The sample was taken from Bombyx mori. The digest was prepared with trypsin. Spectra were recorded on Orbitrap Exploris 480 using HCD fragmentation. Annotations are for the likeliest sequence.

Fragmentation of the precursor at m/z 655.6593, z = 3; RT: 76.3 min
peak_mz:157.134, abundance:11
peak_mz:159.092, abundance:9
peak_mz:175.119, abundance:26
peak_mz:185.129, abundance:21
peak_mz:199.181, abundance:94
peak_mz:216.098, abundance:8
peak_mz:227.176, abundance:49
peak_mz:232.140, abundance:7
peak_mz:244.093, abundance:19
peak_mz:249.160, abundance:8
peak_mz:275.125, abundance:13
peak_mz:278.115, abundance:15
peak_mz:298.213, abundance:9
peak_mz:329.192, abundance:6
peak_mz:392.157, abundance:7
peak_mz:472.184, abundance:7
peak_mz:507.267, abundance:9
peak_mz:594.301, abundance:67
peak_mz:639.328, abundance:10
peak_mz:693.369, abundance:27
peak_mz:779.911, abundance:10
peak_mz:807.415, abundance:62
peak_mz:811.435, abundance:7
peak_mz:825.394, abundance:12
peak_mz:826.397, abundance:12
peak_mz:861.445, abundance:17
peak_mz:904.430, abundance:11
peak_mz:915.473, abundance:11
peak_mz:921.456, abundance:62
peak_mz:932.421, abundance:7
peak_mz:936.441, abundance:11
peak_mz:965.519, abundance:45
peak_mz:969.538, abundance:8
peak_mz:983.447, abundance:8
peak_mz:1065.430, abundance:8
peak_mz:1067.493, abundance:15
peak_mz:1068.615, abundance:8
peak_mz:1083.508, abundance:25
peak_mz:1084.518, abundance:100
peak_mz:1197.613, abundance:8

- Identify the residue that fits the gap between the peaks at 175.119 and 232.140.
  The gap is 57.021, which matches glycine (G), residue mass 57.021.

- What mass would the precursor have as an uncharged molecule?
  From (m/z − 1.00728) × 3 we get 1963.956 Da.

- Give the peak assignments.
  175.119 → y1 +R
232.140 → y2 +G
329.192 → y3 +P
639.328 → y5 +YF
807.415 → y7 +PA
779.911 → y14(2+)
861.445 → y15(2+) +Y
244.093 → b2 +DQ
915.473 → b8
904.430 → y8-H2O
216.098 → a2

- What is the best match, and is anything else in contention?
  DQYALRPAQDPAYFPGR
ID confidence: 0.99
Other candidates: none close

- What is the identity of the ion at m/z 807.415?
  Ion: y7. m/z: 807.415. Corresponds to the last 7 residues (PAYFPGR), charge 1+.

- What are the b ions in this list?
  b2 and b8.

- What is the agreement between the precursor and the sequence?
  The calculated m/z comes out at 655.6586, for an error of +1.0 ppm.

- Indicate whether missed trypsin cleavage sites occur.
  None were missed.